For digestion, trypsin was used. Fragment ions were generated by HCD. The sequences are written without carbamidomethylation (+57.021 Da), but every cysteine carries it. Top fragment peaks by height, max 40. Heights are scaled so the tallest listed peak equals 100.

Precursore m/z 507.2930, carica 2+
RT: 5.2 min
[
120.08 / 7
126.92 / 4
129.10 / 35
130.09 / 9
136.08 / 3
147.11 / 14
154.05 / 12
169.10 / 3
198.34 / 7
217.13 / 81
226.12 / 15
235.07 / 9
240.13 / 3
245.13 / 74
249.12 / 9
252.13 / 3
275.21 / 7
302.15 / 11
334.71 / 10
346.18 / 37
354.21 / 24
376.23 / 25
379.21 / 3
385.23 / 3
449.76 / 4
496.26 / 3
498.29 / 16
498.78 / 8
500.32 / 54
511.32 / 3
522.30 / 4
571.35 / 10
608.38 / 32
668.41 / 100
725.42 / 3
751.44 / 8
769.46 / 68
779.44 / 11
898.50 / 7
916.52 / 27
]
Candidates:
#1 PFTPAPQKK | 0.99
Chemical formula: C48H76N12O12 | Precursor error: +0.9 ppm | Explained intensity: 85% | Measured neutral mass: 1012.571 Da | Residues whose order the peaks leave open: P6-Q7
Assignments:
y1 147.11
y2 275.21
y4 500.32
y5 571.35
y6 668.41
y6^2 334.71
y7 769.46
y7^2 385.23
y8 916.52
b2 245.13
b3 346.18
y1-18 129.10
y1-17 130.09
y7-18 751.44
y7-18^2 376.23
y8-18^2 449.76
b5-18 496.26
a2 217.13
precursor-18^2 498.29
precursor-17^2 498.78
int PA 169.10
int PQ 226.12
int FT 249.12
int PQK 354.21
int PAPQK 522.30
imm. F 120.08